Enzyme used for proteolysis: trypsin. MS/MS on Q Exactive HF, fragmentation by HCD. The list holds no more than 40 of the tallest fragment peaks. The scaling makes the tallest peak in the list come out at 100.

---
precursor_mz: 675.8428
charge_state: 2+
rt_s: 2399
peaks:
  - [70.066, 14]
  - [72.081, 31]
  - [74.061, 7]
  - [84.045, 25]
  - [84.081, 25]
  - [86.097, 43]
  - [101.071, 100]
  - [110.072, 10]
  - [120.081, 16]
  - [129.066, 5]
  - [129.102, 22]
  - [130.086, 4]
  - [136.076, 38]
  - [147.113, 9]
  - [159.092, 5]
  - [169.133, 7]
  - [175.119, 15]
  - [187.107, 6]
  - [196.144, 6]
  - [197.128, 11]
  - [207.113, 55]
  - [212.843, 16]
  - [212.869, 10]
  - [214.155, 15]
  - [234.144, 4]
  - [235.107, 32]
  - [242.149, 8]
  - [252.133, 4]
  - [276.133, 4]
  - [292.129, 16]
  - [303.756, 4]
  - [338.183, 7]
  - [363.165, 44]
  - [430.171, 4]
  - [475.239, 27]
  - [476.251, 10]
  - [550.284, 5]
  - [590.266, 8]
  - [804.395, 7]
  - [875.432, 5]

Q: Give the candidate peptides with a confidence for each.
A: AYQIATLDHYR [near certain, 99%]

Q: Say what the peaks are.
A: 175.119 y1+ | 338.183 y2+ | 475.239 y3+ | 590.266 y4+ | 804.395 y6+ | 875.432 y7+ | 235.107 b2+ | 363.165 b3+ | 476.251 b4+ | 550.284 y9-NH3++ | 207.113 a2+ | 214.155 internal QI-CO | 242.149 internal QI | 292.129 internal YQ | 74.061 immonium T | 84.045 immonium Q-NH3 | 86.097 immonium L/I | 101.071 immonium Q | 110.072 immonium H | 136.076 immonium Y

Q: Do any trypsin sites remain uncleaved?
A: None present.

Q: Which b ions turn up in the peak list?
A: b2, b3 and b4.